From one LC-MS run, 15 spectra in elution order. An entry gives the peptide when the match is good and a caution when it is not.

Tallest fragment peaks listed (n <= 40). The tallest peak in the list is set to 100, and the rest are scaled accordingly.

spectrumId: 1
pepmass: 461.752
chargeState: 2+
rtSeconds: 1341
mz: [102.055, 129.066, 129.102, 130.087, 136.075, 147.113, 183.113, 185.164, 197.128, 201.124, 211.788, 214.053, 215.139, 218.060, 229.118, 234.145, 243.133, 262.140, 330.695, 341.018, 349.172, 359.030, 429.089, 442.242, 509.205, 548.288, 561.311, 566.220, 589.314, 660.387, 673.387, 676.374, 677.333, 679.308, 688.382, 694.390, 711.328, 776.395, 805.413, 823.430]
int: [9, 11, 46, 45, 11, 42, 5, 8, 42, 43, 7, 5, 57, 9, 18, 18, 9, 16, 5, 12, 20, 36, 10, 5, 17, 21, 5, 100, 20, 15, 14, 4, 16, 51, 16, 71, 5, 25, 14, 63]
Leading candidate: VEYRLDK
Estimated confidence: 0.90
Runners-up: none
Bonds covered: 5 of 6 | Stretches of unproven order: Y3-R4
Identified fragments:
mz,ion
147.113,y1
262.140,y2
694.390,y5
823.430,y6
229.118,b2
548.288,b4
776.395,b6
129.102,y1-H2O
130.087,y1-NH3
676.374,y5-H2O
805.413,y6-H2O
201.124,a2
102.055,imm(E)
136.075,imm(Y)

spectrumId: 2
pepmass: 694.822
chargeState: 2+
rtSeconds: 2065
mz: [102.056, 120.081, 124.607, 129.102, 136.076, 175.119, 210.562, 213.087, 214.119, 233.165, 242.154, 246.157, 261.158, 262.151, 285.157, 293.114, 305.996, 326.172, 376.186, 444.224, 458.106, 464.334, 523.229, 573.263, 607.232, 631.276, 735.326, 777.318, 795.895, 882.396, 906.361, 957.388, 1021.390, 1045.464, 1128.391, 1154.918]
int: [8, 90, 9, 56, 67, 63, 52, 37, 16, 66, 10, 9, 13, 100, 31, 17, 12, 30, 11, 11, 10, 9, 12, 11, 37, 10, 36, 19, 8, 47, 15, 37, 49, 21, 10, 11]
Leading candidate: ETLYFKDDDSR
Estimated confidence: 0.95
Runners-up: none
Bonds covered: 6 of 10 | Stretches of unproven order: E1-L3
Identified fragments:
mz,ion
175.119,y1
262.151,y2
607.232,y5
735.326,y6
882.396,y7
1045.464,y8
523.229,y8++
213.087,b2-H2O
326.172,b3-H2O
102.056,a1
120.081,imm(F)
136.076,imm(Y)

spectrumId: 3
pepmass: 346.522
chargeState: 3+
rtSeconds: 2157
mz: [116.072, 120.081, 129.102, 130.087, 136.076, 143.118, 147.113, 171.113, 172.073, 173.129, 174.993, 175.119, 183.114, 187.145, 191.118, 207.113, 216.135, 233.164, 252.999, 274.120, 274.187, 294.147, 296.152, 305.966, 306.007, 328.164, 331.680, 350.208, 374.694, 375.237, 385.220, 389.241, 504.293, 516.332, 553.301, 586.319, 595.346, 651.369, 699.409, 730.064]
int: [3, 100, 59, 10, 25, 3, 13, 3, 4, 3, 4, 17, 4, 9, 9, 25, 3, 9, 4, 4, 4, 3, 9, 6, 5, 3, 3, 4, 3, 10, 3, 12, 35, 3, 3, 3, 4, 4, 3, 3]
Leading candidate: not identified

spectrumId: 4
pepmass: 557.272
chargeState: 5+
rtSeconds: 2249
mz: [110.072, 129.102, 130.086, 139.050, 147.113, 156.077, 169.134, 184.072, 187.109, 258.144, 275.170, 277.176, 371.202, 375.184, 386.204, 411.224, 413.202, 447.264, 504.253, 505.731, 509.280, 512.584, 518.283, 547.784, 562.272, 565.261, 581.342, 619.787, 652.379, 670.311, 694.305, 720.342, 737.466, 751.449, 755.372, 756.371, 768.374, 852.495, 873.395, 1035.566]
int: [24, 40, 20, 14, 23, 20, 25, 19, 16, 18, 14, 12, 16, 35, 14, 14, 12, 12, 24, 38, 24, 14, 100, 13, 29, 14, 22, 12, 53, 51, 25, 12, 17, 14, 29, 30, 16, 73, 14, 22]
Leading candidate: no confident match

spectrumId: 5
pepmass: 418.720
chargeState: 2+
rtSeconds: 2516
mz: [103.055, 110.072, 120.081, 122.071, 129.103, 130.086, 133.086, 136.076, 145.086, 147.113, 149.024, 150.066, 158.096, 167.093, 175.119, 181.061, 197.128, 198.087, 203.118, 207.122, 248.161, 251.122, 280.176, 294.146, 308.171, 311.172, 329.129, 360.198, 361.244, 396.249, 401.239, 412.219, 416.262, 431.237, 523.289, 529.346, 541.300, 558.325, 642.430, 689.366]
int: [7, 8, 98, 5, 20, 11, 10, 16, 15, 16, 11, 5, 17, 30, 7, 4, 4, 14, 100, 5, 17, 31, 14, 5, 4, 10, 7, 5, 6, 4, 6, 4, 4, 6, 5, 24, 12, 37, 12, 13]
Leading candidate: not identified

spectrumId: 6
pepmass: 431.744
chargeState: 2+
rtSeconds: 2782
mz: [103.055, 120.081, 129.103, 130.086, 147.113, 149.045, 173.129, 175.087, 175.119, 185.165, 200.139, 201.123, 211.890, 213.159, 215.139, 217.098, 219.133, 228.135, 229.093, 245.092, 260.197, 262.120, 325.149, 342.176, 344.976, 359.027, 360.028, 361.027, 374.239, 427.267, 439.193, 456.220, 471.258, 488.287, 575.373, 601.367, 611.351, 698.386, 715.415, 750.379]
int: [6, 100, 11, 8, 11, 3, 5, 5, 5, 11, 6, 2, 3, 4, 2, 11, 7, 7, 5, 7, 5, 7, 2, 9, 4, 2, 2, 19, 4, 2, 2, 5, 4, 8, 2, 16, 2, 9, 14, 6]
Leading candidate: FNLNNIK
Estimated confidence: 0.99
Runners-up: none
Bonds covered: 6 of 6 | Stretches of unproven order: none
Identified fragments:
mz,ion
147.113,y1
260.197,y2
374.239,y3
488.287,y4
601.367,y5
715.415,y6
262.120,b2
129.103,y1-H2O
130.086,y1-NH3
471.258,y4-NH3
698.386,y6-NH3
245.092,b2-NH3
200.139,int NL-CO
228.135,int NL
229.093,int NN
342.176,int NLN
456.220,int NLNN
120.081,imm(F)

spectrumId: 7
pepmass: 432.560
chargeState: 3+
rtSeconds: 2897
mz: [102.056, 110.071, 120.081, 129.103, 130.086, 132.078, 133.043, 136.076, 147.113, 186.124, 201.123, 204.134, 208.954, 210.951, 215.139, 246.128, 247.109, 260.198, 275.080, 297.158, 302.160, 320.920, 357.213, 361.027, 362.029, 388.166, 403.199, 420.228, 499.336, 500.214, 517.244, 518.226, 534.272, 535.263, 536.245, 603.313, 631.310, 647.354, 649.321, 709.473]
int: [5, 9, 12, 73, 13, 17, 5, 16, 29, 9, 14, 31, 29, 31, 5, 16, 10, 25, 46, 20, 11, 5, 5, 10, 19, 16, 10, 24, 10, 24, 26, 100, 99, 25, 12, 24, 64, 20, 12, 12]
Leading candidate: EYKDIINC[Carbamidomethyl]IK
Estimated confidence: 0.99
Runners-up: none
Bonds covered: 5 of 9 | Stretches of unproven order: E1-I5
Identified fragments:
mz,ion
147.113,y1
260.198,y2
420.228,y3
534.272,y4
647.354,y5
649.321,b5
129.103,y1-H2O
130.086,y1-NH3
517.244,y4-NH3
403.199,b3-H2O
518.226,b4-H2O
631.310,b5-H2O
102.056,a1
275.080,int NC[Carbamidomethyl]
357.213,int KDI
388.166,int INC[Carbamidomethyl]
133.043,imm(C(cam))
136.076,imm(Y)

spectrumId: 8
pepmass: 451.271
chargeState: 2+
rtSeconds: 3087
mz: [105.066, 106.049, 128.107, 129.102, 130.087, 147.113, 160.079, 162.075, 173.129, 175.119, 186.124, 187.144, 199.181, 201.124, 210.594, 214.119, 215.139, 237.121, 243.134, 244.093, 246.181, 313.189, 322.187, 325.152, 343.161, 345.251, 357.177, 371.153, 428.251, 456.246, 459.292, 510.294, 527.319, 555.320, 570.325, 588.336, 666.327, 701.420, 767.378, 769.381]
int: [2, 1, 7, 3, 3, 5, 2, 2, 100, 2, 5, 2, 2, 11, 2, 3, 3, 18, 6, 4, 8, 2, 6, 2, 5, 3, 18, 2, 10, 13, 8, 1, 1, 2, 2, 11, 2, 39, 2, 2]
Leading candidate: SILENVVK
Estimated confidence: 0.98
Runners-up: none
Bonds covered: 6 of 7 | Stretches of unproven order: S1-I2
Identified fragments:
mz,ion
147.113,y1
246.181,y2
345.251,y3
459.292,y4
588.336,y5
701.420,y6
201.124,b2
129.102,y1-H2O
130.087,y1-NH3
570.325,y5-H2O
173.129,a2
186.124,int NV-CO
214.119,int NV
215.139,int LE-CO
243.134,int LE
244.093,int EN
313.189,int NVV
325.152,int ENV-H2O
343.161,int ENV
357.177,int LEN
456.246,int LENV

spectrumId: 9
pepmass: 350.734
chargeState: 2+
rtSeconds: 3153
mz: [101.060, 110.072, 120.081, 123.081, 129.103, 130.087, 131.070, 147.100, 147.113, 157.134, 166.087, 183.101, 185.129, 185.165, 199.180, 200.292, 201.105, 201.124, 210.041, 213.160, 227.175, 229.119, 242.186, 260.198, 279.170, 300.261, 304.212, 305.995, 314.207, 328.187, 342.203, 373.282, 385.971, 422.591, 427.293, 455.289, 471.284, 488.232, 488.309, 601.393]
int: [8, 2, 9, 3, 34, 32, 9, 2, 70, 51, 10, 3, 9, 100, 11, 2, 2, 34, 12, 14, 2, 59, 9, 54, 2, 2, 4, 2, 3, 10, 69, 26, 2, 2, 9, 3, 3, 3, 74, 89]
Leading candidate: none found

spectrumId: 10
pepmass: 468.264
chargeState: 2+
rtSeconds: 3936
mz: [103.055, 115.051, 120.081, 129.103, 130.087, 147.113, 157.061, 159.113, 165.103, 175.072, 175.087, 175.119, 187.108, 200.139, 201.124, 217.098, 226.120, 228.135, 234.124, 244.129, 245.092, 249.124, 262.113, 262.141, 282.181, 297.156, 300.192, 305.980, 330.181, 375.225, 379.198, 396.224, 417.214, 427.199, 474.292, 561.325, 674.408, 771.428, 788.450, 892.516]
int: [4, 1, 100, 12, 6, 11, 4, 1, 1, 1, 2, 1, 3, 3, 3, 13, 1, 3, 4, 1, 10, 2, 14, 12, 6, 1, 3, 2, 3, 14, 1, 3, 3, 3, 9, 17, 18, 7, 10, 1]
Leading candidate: FNLSVLDK
Estimated confidence: 0.99
Runners-up: none
Bonds covered: 7 of 7 | Stretches of unproven order: none
Identified fragments:
mz,ion
147.113,y1
262.141,y2
375.225,y3
474.292,y4
561.325,y5
674.408,y6
788.450,y7
129.103,y1-H2O
130.087,y1-NH3
244.129,y2-H2O
771.428,y7-NH3
245.092,b2-NH3
234.124,a2
159.113,int SV-CO
187.108,int SV
200.139,int NL-CO
201.124,int LS
228.135,int NL
282.181,int LSV-H2O
300.192,int LSV
120.081,imm(F)

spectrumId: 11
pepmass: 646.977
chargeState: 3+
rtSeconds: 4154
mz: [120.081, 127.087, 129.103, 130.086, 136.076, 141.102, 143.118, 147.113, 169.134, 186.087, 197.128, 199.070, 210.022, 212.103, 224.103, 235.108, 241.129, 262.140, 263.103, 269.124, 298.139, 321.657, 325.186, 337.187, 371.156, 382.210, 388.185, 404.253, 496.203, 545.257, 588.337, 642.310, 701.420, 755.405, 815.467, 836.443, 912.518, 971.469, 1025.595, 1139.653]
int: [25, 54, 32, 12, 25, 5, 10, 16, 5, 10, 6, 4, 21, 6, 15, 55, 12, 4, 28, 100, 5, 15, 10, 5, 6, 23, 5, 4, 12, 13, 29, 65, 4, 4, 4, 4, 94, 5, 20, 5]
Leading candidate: no reliable match

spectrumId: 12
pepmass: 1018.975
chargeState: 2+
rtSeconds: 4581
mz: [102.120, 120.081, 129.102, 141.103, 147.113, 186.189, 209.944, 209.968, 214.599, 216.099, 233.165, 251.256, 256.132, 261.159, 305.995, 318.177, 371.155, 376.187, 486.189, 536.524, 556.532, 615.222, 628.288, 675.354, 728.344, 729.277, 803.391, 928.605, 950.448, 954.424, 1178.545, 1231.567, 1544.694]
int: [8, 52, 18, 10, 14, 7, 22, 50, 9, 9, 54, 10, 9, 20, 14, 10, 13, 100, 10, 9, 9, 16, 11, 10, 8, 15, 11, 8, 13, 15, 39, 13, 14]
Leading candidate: unidentified

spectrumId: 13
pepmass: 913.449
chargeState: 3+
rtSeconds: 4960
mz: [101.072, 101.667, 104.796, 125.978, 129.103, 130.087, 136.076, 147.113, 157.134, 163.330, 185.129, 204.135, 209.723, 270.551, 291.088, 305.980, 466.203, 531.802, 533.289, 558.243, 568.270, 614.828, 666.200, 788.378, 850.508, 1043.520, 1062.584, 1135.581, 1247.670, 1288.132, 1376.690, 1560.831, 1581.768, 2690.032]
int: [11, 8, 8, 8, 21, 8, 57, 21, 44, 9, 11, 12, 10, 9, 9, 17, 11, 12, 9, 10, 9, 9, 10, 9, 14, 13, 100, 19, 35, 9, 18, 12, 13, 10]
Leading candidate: ALDNC[Carbamidomethyl]EIGAYAALEGQPDYLEAVKK
Estimated confidence: 0.90
Runners-up: none
Bonds covered: 7 of 24 | Stretches of unproven order: A1-L2, D3-A11, A12-L13, G15-Q16, P17-D18, Y19-K24
Identified fragments:
mz,ion
147.113,y1
850.508,y7
1062.584,y9
531.802,y9++
1247.670,y11
1376.690,y12
1560.831,y14
185.129,b2
129.103,y1-H2O
130.087,y1-NH3
157.134,a2
101.072,imm(Q)
136.076,imm(Y)

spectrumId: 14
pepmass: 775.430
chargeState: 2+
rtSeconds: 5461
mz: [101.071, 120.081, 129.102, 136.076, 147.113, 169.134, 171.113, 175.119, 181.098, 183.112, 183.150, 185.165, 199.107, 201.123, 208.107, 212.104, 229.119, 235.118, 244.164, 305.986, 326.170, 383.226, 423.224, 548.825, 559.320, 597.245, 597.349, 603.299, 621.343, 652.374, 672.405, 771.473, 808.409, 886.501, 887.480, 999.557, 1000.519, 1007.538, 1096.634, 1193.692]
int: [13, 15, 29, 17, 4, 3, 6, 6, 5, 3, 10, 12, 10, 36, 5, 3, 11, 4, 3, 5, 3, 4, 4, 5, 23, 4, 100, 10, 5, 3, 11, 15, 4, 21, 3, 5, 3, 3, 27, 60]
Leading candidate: DIQPPIDVLPSLSR
Estimated confidence: 0.98
Runners-up: none
Bonds covered: 8 of 13 | Stretches of unproven order: D1-I2, P5-I6, P10-S13
Identified fragments:
mz,ion
175.119,y1
559.320,y5
672.405,y6
771.473,y7
886.501,y8
1096.634,y10
548.825,y10++
1193.692,y11
597.349,y11++
229.119,b2
652.374,y12-H2O++
201.123,a2
326.170,int PID
423.224,int PPID
101.071,imm(Q)

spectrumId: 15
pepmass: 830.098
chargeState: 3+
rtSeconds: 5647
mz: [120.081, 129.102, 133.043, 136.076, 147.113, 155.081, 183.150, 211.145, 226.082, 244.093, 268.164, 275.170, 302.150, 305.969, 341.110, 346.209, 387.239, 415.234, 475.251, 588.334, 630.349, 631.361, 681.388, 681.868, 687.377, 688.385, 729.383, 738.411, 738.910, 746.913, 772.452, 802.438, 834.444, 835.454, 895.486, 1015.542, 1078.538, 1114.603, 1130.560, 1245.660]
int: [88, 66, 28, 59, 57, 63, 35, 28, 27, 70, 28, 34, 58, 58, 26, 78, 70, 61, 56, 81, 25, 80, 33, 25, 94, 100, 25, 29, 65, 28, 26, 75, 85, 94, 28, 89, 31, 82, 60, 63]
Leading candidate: EGKDVSIIAC[Carbamidomethyl]GIMVNEALLAQEK
Estimated confidence: 0.90
Runners-up: none
Bonds covered: 9 of 22 | Stretches of unproven order: E1-I7, I8-G11, N15-E16, A17-L18, A20-E22
Identified fragments:
mz,ion
147.113,y1
475.251,y4
588.334,y5
772.452,y7
1015.542,y9
1114.603,y10
1245.660,y11
729.383,b7
1130.560,b11
129.102,y1-H2O
1078.538,y20-H2O++
895.486,b9-H2O
133.043,imm(C(cam))

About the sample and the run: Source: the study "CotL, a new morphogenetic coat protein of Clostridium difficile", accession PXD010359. Organism(s): Clostridioides difficile 630. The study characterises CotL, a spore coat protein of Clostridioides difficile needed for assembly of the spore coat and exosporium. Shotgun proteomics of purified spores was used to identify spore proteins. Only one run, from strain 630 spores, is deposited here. Experimental condition: strain: 630; material: spores; extract: total spore proteins, urea 8 M. Cleaved with trypsin. The mass spectrometer used was Q Exactive HF, with HCD as the fragmentation method.